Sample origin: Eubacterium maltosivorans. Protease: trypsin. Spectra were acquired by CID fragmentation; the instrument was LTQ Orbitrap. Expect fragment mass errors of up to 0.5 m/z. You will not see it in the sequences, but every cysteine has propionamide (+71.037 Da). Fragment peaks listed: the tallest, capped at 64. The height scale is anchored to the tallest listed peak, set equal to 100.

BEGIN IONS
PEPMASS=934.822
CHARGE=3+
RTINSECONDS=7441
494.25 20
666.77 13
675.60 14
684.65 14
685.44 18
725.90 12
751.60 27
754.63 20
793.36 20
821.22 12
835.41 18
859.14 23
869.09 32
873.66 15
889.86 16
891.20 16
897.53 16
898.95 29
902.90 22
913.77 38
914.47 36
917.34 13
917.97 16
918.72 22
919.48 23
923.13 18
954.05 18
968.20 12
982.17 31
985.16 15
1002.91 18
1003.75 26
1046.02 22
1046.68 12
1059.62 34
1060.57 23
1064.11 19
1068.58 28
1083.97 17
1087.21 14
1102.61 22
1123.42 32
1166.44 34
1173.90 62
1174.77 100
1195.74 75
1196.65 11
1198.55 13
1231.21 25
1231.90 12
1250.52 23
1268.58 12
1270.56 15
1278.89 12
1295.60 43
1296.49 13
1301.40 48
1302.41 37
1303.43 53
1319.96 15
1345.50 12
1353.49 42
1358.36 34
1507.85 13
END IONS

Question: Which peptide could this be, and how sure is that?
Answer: PTGSLTQLVAVVEGTVTADQVNEAM[Oxidation]KK
Confidence: 0.99
Alternative assignments: none in contention

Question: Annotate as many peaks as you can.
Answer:
835.41,y(7)
1250.52,y(11)
725.90,y(13)++
754.63,y(14)++
917.97,y(17)++
1002.91,y(19)++
1059.62,y(20)++
1123.42,y(21)++
1173.90,y(22)++
1353.49,y(26)++
685.44,b(7)
897.53,b(9)
1166.44,b(12)
1295.60,b(13)
1296.49,b(13) isotope

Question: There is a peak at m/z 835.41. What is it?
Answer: The peak at m/z 835.41 is the ion y(7), which here means the last 7 residues (VNEAMKK), charge 1+.